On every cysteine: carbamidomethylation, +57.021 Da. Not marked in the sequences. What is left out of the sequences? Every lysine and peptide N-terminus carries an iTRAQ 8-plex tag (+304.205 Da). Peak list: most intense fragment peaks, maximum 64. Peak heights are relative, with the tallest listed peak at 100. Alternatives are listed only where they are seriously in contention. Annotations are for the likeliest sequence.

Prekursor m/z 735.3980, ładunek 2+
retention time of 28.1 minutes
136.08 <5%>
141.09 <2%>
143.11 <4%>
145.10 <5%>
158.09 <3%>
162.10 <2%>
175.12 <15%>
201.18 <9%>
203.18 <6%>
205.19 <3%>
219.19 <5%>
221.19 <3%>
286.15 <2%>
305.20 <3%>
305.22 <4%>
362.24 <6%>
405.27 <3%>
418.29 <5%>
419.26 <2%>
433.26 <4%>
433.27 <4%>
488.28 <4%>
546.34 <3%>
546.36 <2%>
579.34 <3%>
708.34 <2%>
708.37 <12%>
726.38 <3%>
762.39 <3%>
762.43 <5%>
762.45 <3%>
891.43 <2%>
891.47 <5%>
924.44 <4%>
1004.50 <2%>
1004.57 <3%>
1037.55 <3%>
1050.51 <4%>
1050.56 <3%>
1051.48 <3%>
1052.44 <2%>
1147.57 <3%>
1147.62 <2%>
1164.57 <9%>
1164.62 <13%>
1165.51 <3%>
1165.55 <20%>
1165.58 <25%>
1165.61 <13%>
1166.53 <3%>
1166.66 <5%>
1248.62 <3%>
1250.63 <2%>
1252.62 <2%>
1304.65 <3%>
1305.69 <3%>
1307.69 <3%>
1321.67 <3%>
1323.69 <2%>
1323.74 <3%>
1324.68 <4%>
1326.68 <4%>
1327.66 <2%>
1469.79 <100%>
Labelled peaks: imm. Y at 136.08, y1-NH3 at 158.09, y1 at 175.12, y2-NH3 at 286.15, cleaved tag at 305.22, b1 at 362.24, a2 at 405.27, b2 at 433.27, b3 at 546.36, y5 at 708.37, parent-H2O^2 at 726.38, b5 at 762.43, b6 at 891.47, y7 at 924.44, b7 at 1004.57, parent at 1469.79
Proposed sequence: GALTDELYQR [probable, 90%]
PTMs: only the fixed ones; Elemental formula: C57[13C]7H104N17[15N]O21; Calculated monoisotopic mass: 1468.7829 Da; Bonds covered: 7 of 9; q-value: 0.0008; Protein match: Ring finger protein 213 (RNF213, A0ABI7Z923); Species: Felis catus; Measured neutral mass: 1468.781 Da; Residues whose order the peaks leave open: T4-D5, Y8-Q9

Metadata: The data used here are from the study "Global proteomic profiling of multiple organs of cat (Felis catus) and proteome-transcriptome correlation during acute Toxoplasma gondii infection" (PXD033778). The sample was prepared from Felis catus. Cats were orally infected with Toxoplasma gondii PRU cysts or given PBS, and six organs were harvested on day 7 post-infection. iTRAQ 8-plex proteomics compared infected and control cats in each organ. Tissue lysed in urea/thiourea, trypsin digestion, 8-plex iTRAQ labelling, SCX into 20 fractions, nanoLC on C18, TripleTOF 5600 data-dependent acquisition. Recorded for this sample: time: 7 days post-infection. For digestion, trypsin was used. The instrument used was TripleTOF 5600.